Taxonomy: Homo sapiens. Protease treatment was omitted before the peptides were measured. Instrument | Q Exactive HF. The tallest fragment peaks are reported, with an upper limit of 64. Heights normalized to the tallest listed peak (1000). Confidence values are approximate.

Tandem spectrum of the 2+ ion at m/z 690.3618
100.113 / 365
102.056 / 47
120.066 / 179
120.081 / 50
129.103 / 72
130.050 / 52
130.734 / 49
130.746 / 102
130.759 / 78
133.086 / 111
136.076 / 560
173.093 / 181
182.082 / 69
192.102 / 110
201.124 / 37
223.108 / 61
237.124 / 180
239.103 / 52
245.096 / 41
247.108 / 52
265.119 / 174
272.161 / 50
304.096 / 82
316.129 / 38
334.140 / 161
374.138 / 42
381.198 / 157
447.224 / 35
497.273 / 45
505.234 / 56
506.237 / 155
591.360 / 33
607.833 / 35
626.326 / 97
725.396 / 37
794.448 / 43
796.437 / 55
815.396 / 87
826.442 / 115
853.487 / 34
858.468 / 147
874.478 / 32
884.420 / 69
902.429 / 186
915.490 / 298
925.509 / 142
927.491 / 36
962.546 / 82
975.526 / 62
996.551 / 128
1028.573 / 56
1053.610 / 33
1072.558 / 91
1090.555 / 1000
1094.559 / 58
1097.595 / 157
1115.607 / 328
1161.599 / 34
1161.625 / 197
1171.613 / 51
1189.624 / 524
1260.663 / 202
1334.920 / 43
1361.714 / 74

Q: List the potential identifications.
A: YTSLGPRVTDVAT, very strong, 99%

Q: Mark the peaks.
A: 1090.555: b10; 136.076: imm(Y); 1189.624: b11; 1115.607: y11; 915.490: y9; 1260.663: b12; 1161.625: a11; 173.093: y2-H2O; 237.124: a2; 120.066: y1; 265.119: b2; 334.140: b3-H2O; 1097.595: y11-H2O; 858.468: y8; 975.526: b9; 1028.573: y10; 247.108: b2-H2O; 1171.613: b11-H2O; 272.161: y3-H2O; 102.056: y1-H2O; 201.124: int(SL); 447.224: b4-H2O; 874.478: b8

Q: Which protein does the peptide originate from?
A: Ubiquitin carboxyl-terminal hydrolase 8 (USP8, P40818), residues 1106 to 1118.

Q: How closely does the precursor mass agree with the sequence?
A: Error -0.1 ppm vs. calculated m/z 690.3619.

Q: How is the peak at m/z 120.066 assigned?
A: m/z 120.066, ion y1, the last residue (T), charge 1+.